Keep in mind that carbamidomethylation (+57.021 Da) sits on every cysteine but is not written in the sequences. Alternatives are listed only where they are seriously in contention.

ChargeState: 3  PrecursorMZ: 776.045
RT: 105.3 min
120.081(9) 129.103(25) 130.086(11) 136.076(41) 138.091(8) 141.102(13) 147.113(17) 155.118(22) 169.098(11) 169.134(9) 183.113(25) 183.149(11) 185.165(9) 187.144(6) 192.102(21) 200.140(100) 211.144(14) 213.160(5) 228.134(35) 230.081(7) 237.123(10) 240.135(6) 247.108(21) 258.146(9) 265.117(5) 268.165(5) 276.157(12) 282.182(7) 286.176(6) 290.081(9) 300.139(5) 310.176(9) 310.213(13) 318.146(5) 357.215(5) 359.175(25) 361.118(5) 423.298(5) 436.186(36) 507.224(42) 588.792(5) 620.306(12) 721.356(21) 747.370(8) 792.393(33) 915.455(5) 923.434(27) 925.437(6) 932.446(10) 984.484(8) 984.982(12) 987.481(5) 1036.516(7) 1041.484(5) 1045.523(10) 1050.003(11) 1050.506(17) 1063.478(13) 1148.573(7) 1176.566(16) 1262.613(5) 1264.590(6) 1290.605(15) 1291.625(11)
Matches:
1. NLMMTRPAFGGNLMATIACEK: 99%
Modified residues: only the fixed ones
Molecular formula: C98H164N28O29S4
Calculated monoisotopic mass: 2325.1102 Da
Intensity explained: 65%
Backbone bonds with an ion: 14 of 20
Measured neutral mass: 2325.113 Da
Stretches of unproven order: N1-L2, M4-R6, P7-A8, F9-G11
Matched peaks:
200.140: a2
507.224: y4
436.186: y3
228.134: b2
792.393: y7
923.434: y8
129.103: y1-H2O
359.175: b3
721.356: y6
1050.506: y19++ isotope
147.113: y1
1176.566: b11
1290.605: b12
141.102: int. PA-CO
276.157: y2
620.306: y5
984.982: y18++ isotope
169.098: int. PA
1050.003: y19++
130.086: y1-NH3
290.081: int. CE
258.146: y2-H2O
120.081: immonium F
747.370: b6
984.484: y18++
1148.573: a11
1036.516: y9
286.176: int. ATI
915.455: b8
1262.613: a12
357.215: int. ATIA
1041.484: y19-NH3++
361.118: int. ACE
588.792: b11++
268.165: int. ATI-H2O

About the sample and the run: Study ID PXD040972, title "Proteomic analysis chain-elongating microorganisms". Sample conditions: organism: Clostridium kluyveri-dominated enrichment culture; material: cell pellet; medium: mineral medium. Proteins were proteolysed with trypsin. Instrument: Q Exactive, HCD.